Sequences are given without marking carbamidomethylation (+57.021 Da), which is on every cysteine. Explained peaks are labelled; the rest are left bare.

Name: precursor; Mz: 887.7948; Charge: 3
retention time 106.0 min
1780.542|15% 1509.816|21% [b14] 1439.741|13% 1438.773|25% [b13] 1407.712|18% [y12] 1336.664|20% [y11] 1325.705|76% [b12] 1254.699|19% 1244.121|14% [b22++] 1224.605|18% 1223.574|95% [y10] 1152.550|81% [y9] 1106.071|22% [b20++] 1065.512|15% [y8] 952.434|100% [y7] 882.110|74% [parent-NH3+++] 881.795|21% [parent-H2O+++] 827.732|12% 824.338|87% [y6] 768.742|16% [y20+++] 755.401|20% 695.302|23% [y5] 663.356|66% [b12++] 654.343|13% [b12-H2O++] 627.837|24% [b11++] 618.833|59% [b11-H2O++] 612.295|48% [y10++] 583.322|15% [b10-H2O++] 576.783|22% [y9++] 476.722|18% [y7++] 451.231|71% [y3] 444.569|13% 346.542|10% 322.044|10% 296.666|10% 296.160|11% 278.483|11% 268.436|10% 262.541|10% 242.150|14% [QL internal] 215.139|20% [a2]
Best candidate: ELDVVREQLTAAIASLKEEDFER (fairly high, 90%)
Modifications: none
Backbone bonds with an ion: 11 of 22
Protein's organism: Bacillus subtilis
Order taken from the database: E1-D3, V4-A11, E19-D20, F21-E22

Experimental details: Species listed for the study: Escherichia coli and Bacillus subtilis subsp. subtilis 6051-HGW. The enzyme used for digestion was trypsin. Instrument = Q Exactive Plus; fragmentation = HCD.